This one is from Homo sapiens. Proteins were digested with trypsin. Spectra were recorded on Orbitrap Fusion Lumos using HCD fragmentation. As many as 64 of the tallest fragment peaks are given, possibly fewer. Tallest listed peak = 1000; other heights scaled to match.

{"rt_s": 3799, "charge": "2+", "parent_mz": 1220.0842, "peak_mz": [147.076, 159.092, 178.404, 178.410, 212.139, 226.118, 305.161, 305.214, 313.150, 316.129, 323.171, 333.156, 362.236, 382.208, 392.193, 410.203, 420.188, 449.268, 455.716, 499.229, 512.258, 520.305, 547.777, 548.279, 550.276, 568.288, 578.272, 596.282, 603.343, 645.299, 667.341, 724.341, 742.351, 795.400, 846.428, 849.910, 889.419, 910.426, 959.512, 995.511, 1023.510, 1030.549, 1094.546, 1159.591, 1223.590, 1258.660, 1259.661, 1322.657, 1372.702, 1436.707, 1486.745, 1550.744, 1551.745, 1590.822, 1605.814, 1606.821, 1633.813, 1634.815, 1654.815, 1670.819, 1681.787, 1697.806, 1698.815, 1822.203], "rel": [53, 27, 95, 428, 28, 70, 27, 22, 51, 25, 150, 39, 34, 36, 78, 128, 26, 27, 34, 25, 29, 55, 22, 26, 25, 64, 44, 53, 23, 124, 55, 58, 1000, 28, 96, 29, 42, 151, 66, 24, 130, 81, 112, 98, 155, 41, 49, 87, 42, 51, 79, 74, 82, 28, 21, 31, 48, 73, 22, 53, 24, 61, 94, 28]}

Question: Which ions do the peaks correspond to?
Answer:
  147.08 y1 +Q
  333.16 y2 +W
  420.19 y3 +S
  645.30 y5 +PQ
  742.35 y6 +P
  889.42 y7 +F
  362.24 b1 +(tmtpro)-G
  449.27 b2 +S
  520.31 b3 +A
  667.34 b4 +M(ox)
  795.40 b5 +Q
  910.43 b6 +D
  1023.51 b7 +L
  1094.55 b8 +A
  1223.59 b9 +E
  1322.66 b10 +V
  1436.71 b11 +N
  1550.74 b12 +N
  1697.81 b13 +F
  316.13 y2-NH3
  724.34 y6-H2O
  603.34 b4-CH4SO
  846.43 b6-CH4SO
  959.51 b7-CH4SO
  1030.55 b8-CH4SO
  1159.59 b9-CH4SO
  1258.66 b10-CH4SO
  1372.70 b11-CH4SO
  1486.75 b12-CH4SO
  1633.81 b13-CH4SO
  995.51 a7
  226.12 int. PQ
  313.15 int. PQS
  323.17 int. PPQ
  410.20 int. PPQS
  499.23 int. PQSW
  596.28 int. PPQSW
  159.09 imm W
  305.21 intact tag
  1259.66 b10-CH4SO 13C
  1551.75 b12 13C
  1634.82 b13-CH4SO 13C
  1698.82 b13 13C

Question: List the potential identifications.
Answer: (tmtpro)-GSAM(ox)QDLAEVNNFPPQSWQ
Posterior probability: 99%

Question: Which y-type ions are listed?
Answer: y1, y2, y3, y5, y6 and y7.

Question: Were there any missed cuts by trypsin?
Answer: Zero.

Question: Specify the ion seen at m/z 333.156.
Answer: It is y2 at m/z 333.156: the last 2 residues (WQ), charge 1+.